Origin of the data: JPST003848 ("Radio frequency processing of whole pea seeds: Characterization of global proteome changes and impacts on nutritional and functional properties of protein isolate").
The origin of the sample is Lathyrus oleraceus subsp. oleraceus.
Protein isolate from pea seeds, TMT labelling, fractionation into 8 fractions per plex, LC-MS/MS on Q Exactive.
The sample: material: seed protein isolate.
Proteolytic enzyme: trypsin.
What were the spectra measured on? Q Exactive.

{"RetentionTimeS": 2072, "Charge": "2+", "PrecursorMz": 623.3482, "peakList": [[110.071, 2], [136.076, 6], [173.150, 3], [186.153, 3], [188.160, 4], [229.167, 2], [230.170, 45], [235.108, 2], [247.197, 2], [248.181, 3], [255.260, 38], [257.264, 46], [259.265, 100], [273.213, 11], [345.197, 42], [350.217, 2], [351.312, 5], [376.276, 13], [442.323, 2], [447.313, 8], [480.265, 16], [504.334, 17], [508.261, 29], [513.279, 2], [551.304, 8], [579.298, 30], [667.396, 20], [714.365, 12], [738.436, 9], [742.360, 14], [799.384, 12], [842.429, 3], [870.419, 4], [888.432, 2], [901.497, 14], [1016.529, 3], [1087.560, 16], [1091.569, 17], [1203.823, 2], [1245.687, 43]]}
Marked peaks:
376.276 y1+ +K[TMT6plex]
447.313 y2+ +A
504.334 y3+ +G
667.396 y4+ +Y
738.436 y5+ +A
901.497 y6+ +Y
345.197 b1+ +[TMT6plex]-D
508.261 b2+ +Y
579.298 b3+ +A
742.360 b4+ +Y
799.384 b5+ +G
870.419 b6+ +A
480.265 a2+
551.304 a3+
714.365 a4+
842.429 a6+
1245.687 p+
136.076 imm(Y)
230.170 intact tag
Rank 1: [TMT6plex]-DYAYGAK[TMT6plex] 99%
Mods: a TMT 6/10/11-plex tag on the N-terminus and a TMT 6/10/11-plex tag on K7
Elemental formula: C52[13C]8H90N10[15N]2O16
Intensity explained: 57%
Bonds covered: 6 of 6
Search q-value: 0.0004
Stretches of unproven order: none